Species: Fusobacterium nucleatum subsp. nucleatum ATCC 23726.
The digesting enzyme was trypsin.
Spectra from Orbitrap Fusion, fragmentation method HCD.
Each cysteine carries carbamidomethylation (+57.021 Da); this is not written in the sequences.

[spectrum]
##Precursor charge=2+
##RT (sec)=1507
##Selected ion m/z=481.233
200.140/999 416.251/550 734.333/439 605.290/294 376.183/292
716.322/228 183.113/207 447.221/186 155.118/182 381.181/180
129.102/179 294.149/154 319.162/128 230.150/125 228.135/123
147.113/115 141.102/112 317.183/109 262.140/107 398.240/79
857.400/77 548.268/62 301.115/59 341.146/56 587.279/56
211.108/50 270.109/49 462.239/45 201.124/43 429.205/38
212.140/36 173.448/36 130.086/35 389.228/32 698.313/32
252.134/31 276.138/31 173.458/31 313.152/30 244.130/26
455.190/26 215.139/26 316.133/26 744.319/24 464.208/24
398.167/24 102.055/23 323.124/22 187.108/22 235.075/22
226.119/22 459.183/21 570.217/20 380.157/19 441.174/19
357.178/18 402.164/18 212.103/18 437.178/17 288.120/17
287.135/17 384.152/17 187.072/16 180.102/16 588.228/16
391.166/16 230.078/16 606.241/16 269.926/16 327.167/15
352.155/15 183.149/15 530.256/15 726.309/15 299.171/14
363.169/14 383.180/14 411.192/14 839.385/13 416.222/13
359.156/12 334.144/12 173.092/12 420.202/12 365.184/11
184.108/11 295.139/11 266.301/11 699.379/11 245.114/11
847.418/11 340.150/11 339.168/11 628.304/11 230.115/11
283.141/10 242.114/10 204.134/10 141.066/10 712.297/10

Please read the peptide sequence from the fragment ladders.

The precursor at m/z 481.233, charge 2+, has a neutral mass of 960.451 Da.

Beginning at water plus a proton (19.018), read the y ions from the C-terminus:
y1 147.113: +128.095 = K
y2 262.140: +115.027 = D
y3 319.162: +57.022 = G
y4 376.183: +57.021 = G
y5 447.221: +71.038 = A
y6 548.268: +101.047 = T
y7 605.290: +57.022 = G
y8 734.333: +129.043 = E
y9 847.418: +113.085 = L/I
The last y ion falls 114.04 short of MH+, which corresponds to N

Starting from a proton (1.007), the b series reads from the N-terminus:
b2 228.135: +227.128 = a gap, perhaps A + R, or L/I + N, or Q + V
b3 357.178: +129.043 = E

matched_peptide = NIEGTAGGDK; calculated_mass = 960.451 Da. Caveat: nothing in these steps tells L from I.

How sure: very high
What each peak is:
* 102.055 = immonium E
* 129.102 = y1-H2O
* 130.086 = y1-NH3
* 147.113 = y1
* 173.092 = internal-TA
* 187.072 = internal-EG
* 200.140 = a2
* 211.108 = b2-NH3
* 212.103 = internal-GTA-H2O
* 228.135 = b2
* 230.078 = internal-GGD
* 230.115 = internal-GTA
* 244.130 = y2-H2O
* 245.114 = y2-NH3
* 262.140 = y2
* 270.109 = internal-EGT-H2O
* 287.135 = internal-GTAG
* 288.120 = internal-EGT
* 301.115 = internal-AGGD
* 319.162 = y3
* 339.168 = b3-H2O
* 340.150 = b3-NH3
* 357.178 = b3
* 359.156 = y4-NH3
* 376.183 = y4
* 429.205 = y5-H2O
* 447.221 = y5
* 530.256 = y6-H2O
* 548.268 = y6
* 587.279 = y7-H2O
* 605.290 = y7
* 716.322 = y8-H2O
* 734.333 = y8
* 847.418 = y9